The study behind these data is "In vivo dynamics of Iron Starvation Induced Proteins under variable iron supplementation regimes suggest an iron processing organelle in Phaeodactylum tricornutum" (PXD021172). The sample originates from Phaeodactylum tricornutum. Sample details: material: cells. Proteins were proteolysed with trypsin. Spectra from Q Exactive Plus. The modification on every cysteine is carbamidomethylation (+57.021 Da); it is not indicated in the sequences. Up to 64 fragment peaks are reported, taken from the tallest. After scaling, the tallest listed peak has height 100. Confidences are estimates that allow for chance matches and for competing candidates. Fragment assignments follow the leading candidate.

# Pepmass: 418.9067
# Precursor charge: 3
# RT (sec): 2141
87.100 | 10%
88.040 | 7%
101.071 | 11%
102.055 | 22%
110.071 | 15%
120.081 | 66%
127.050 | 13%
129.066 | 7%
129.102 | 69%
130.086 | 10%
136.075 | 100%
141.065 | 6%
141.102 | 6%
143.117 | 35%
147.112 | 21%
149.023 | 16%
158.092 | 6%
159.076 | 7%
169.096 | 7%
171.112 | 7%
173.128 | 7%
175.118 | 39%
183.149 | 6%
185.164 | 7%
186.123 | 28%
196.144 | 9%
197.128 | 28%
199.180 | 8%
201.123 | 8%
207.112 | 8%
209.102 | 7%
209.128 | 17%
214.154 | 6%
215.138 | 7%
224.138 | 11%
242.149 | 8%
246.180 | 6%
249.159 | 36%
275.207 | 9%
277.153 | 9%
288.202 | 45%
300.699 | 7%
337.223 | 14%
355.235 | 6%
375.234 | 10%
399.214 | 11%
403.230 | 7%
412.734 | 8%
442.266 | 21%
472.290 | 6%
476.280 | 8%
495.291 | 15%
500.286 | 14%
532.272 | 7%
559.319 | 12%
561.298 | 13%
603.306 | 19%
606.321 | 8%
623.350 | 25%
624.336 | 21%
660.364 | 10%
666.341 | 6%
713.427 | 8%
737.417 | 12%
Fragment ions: y1 (147.112), y2 (275.207), y4 (495.291), y5 (624.336), y6 (737.417), b2 (242.149), b3 (355.235), y1-H2O (129.102), y1-NH3 (130.086), y5-H2O (606.321), b2-H2O (224.138), b3-H2O (337.223), b4-H2O (500.286), a1 (101.071), a2 (214.154), immonium E (102.055), immonium Y (136.075)
Sequence: QLLYLEGYKK
Estimated probability: 0.99
Precursor mass error: -2.9 ppm
Share of listed intensity explained: 35%
Cleavages seen: 7 of 9
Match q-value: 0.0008
Species: Phaeodactylum tricornutum
Observed mass: 1253.698 Da